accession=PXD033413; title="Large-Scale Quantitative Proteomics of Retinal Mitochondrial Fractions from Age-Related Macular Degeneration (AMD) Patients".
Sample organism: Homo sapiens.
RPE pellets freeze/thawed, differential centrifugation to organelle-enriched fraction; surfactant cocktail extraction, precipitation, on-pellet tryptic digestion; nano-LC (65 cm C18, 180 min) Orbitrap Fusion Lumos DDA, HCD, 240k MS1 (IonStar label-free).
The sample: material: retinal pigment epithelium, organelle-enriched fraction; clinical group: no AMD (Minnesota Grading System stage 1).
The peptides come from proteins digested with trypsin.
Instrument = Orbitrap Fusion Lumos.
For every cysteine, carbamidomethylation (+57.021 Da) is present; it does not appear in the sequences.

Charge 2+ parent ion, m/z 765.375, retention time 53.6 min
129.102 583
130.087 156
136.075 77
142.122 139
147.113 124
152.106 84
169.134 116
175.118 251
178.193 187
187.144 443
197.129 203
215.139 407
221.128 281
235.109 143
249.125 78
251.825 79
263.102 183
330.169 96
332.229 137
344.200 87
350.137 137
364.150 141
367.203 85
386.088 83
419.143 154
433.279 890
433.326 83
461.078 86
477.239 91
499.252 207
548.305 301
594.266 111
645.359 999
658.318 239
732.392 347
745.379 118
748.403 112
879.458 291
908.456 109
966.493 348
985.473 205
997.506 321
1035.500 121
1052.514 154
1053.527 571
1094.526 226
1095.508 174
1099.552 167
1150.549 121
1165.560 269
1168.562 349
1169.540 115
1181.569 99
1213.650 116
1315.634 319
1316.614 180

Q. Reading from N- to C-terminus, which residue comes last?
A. Lysine [K].

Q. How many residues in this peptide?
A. Length: 14 residues.

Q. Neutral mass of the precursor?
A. The calculation (m/z − 1.00728) × 2 returns 1528.735 Da.

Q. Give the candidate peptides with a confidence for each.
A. LTFDSSFSPN(deam)TGKK
Chance of being right: 0.99

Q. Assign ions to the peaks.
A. 147.113 is y1; 332.229 is y3; 433.279 is y4; 548.305 is y5; 645.359 is y6; 732.392 is y7; 879.458 is y8; 966.493 is y9; 1053.527 is y10; 1168.562 is y11; 1315.634 is y12; 658.318 is y12(2+); 215.139 is b2; 477.239 is b4; 129.102 is y1-H2O; 130.087 is y1-NH3; 1035.500 is y10-H2O; 1150.549 is y11-H2O; 197.129 is b2-H2O; 344.200 is b3-H2O; 187.144 is a2; 221.128 is internal-TF-CO; 235.109 is internal-SF; 249.125 is internal-TF; 263.102 is internal-FD; 350.137 is internal-FDS; 364.150 is internal-TFD; 499.252 is internal-PN(deam)TGK

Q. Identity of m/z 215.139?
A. It is b2 at m/z 215.139: the first 2 residues (LT), charge 1+.

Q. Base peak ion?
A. m/z 645.359, ion y6, the last 6 residues (PNTGKK), charge 1+.